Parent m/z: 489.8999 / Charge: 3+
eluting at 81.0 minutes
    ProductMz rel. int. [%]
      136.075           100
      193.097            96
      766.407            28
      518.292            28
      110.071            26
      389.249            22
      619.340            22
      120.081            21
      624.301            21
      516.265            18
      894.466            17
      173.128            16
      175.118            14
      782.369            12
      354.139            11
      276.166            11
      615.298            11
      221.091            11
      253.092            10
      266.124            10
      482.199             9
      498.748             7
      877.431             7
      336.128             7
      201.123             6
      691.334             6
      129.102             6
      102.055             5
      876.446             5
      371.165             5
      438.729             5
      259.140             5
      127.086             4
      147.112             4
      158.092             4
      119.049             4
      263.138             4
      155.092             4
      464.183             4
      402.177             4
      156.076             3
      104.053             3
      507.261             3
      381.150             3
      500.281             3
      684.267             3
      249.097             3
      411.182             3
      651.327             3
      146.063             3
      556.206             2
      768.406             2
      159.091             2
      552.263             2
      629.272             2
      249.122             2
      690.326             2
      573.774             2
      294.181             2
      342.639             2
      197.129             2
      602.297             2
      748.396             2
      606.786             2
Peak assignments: y1 +R 175.118, y2 +T 276.166, y3 +L 389.249, y4 +E 518.292, y5 +T 619.340, y6 +F 766.407, y7 +Q 894.466, y8^2 +H 516.265, y9^2 +D 573.774, y10^2 +T 624.301, b2 +GY 221.091, y1-17 158.092, y2-17 259.140, y4-18 500.281, y6-18 748.396, y7-18 876.446, y7-17 877.431, y7-18^2 438.729, y8-18^2 507.261, y10-18^2 615.298, b6-18 684.267, b6-18^2 342.639, a2 193.097, int. FT 249.122, int. DH 253.092, int. HQ 266.124, int. TDH-18 336.128, int. TDH 354.139, int. DHQ 381.150, int. TDHQ 482.199, Imm-E 102.055, Imm-H 110.071, Imm-F 120.081, Imm-Y 136.075
First choice: GYTDHQFTELTR, probability 99%
PTMs: none
Formula: C64H94N18O22
Monoisotopic mass: 1466.6790 Da
Matched intensity: 82%
Bond coverage: 10 of 11
Protein match: Citrate synthase, mitochondrial (CS, O75390)
Location: 245-256
Organism: Homo sapiens

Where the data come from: The sample derives from Homo sapiens. Sample details: strain: K562; treatment: none (nuclear proteome); extract: nuclear extract, FASP digest; method: label-free, SAX fractionation; fraction: SAX pH 8. Precursors were fragmented using HCD.